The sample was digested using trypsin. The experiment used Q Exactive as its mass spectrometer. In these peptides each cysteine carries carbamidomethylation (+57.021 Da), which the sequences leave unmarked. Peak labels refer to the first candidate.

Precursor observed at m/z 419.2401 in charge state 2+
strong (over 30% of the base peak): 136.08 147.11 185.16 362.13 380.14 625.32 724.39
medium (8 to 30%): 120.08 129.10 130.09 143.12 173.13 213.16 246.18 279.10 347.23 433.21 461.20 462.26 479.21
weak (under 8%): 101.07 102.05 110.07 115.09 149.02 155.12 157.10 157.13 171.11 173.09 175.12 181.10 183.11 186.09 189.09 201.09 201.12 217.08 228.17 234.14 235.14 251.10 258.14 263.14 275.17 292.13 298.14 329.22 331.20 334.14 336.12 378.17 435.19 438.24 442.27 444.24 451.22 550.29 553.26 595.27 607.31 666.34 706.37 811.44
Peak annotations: y1 +K (147.11) | y2 +V (246.18) | y3 +T (347.23) | y4 +D (462.26) | y5 +Y (625.32) | y6 +V (724.39) | b2 +IV (213.16) | y1-H2O (129.10) | y1-NH3 (130.09) | y2-H2O (228.17) | y3-H2O (329.22) | y4-H2O (444.24) | y5-H2O (607.31) | y6-H2O (706.37) | a2 (185.16) | internal TV-CO (173.13) | internal TV-H2O (183.11) | internal DT-CO (189.09) | internal TV (201.12) | internal DT (217.08) | internal VY-CO (235.14) | internal YD-CO (251.10) | internal VY (263.14) | internal YD (279.10) | internal YDT-H2O (362.13) | internal VYD (378.17) | internal YDT (380.14) | internal VYDT (479.21) | Y immonium (136.08)
Peptide call: IVYDTVK
Match probability: 99%
Mods: none
Formula: C39H64N8O12